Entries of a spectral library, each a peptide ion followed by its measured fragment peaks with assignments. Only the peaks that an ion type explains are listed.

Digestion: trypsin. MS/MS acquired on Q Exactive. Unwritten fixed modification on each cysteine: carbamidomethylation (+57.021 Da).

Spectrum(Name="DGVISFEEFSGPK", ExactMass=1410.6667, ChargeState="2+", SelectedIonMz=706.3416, msms={102.055: (5, "imm(E)"), 120.081: (34, "imm(F)"), 129.102: (19, "y1-H2O"), 130.087: (3, "y1-NH3"), 145.061: (5, "a2"), 147.113: (10, "y1"), 173.056: (18, "b2"), 173.129: (16, "int IS-CO"), 185.165: (8, "int VI-CO"), 201.124: (17, "int IS"), 207.113: (3, "int SF-CO"), 213.160: (1, "int VI"), 226.155: (3, "y2-H2O"), 235.108: (2, "int SF"), 244.129: (39, "a3"), 244.166: (14, "y2"), 272.124: (100, "b3"), 277.119: (3, "int FE"), 301.187: (24, "y3"), 357.213: (2, "a4"), 385.208: (6, "b4"), 388.219: (24, "y4"), 406.160: (2, "int FEE"), 472.240: (2, "b5"), 493.194: (2, "int SFEE"), 535.288: (18, "y5"), 553.228: (1, "int FEEF"), 664.330: (15, "y6"), 775.363: (1, "y7-H2O"), 793.373: (23, "y7"), 940.442: (34, "y8"), 1009.465: (2, "y9-H2O"), 1027.474: (98, "y9"), 1122.550: (2, "y10-H2O"), 1140.558: (43, "y10")})
Conf.: 0.99

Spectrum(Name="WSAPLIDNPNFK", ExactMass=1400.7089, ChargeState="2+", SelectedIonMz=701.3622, msms={120.081: (18, "imm(F)"), 129.102: (15, "y1-H2O"), 130.086: (6, "y1-NH3"), 141.102: (11, "int AP-CO"), 147.113: (8, "y1"), 159.092: (100, "imm(W)"), 169.097: (11, "int AP"), 183.149: (52, "int PL-CO"), 211.144: (38, "int PL"), 212.103: (10, "int NP"), 246.124: (6, "a2"), 256.108: (54, "b2-H2O"), 274.119: (17, "b2"), 282.181: (7, "int APL"), 294.181: (9, "y2"), 324.228: (5, "int PLI"), 327.145: (41, "b3-H2O"), 343.161: (2, "int IDN"), 345.155: (5, "b3"), 359.171: (2, "int PNF"), 391.198: (5, "y3-NH3"), 395.265: (1, "int APLI"), 408.223: (2, "y3"), 439.255: (10, "int PLID"), 473.214: (2, "int NPNF"), 487.267: (2, "y4-H2O"), 488.250: (5, "y4-NH3"), 505.277: (38, "y4"), 553.297: (6, "int PLIDN"), 602.295: (2, "y5-NH3"), 619.320: (28, "y5"), 734.346: (30, "y6"), 847.431: (38, "y7"), 960.515: (22, "y8"), 1040.540: (6, "y9-NH3"), 1057.568: (64, "y9"), 1128.604: (14, "y10"), 1215.638: (10, "y11")})
Conf.: 0.99

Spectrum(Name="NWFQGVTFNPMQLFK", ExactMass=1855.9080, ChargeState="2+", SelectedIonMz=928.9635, msms={130.087: (6, "y1-NH3"), 147.113: (6, "y1"), 159.092: (38, "imm(W)"), 186.088: (5, "int QG"), 201.124: (29, "int VT"), 273.135: (100, "a2"), 276.135: (8, "int FQ"), 283.119: (8, "b2-H2O"), 284.103: (21, "b2-NH3"), 294.182: (7, "y2"), 301.130: (61, "b2"), 333.156: (8, "int FQG"), 357.159: (21, "int PMQ"), 407.266: (7, "y3"), 448.199: (41, "b3"), 470.243: (7, "int PMQL"), 763.419: (51, "y6"), 877.461: (10, "y7"), 1125.575: (30, "y9"), 1281.665: (23, "y11")})
Conf.: 0.99

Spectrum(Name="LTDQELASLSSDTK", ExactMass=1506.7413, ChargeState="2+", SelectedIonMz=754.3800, msms={129.102: (100, "y1-H2O"), 147.113: (18, "y1"), 187.144: (72, "a2"), 197.129: (27, "b2-H2O"), 215.139: (63, "b2"), 248.160: (73, "y2"), 373.135: (28, "int DQE"), 537.252: (29, "y5"), 587.268: (19, "b5"), 650.336: (64, "y6"), 737.368: (38, "y7"), 808.405: (95, "y8"), 921.488: (63, "y9"), 1050.531: (32, "y10")})
Conf.: 0.99